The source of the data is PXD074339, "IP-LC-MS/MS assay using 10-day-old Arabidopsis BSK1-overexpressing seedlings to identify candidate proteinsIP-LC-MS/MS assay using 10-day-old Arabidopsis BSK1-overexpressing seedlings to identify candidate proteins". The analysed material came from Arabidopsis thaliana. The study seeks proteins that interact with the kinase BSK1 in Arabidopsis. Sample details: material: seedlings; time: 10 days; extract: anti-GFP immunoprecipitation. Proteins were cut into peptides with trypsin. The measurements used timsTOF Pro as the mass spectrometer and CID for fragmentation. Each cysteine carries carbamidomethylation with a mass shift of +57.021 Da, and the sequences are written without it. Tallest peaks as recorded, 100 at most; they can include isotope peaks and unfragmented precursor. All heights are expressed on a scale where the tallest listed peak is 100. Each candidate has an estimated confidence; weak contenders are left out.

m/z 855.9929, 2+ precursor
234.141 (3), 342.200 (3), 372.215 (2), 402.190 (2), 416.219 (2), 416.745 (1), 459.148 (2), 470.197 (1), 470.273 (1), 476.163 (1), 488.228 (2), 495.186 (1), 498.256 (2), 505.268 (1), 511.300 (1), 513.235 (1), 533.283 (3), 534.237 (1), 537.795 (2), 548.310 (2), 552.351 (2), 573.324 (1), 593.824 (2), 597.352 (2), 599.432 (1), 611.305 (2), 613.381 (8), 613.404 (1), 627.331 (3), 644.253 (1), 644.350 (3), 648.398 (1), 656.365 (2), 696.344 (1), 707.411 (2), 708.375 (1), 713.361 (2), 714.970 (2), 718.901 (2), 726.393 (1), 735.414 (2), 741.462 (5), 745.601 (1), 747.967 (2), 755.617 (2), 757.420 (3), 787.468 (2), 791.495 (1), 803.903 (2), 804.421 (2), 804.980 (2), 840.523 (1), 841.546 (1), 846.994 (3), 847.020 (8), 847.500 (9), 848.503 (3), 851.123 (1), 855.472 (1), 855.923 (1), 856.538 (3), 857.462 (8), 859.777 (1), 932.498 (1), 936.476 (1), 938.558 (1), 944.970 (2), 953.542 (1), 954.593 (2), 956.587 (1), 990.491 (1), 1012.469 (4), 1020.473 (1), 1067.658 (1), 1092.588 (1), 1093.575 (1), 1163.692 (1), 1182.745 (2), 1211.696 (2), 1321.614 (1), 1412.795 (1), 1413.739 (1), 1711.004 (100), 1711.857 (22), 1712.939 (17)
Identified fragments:
m/z 613.38: y5
m/z 741.46: y6
m/z 840.52: y7
m/z 954.59: y8
m/z 1067.66: y9
m/z 648.40: y11++
m/z 747.97: y13++
m/z 791.50: y14++
m/z 416.22: b4
m/z 757.42: b7
m/z 513.24: b5-H2O
m/z 846.99: prec-H2O++
m/z 847.50: prec-NH3++
m/z 1711.00: prec
Sequence: ESAKDIINVKPLIDR
How sure: fairly high
Modifications: none | Molecular formula: C75H131N21O24 | Theoretical neutral mass: 1709.9676 Da | Precursor error: +2.1 ppm | Explained intensity: 47% | Backbone bonds with an ion: 8 of 14 | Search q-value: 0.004 | Neutral mass: 1709.971 Da | Residues the ladder does not order: A3-K4, D5-I6, P11-R15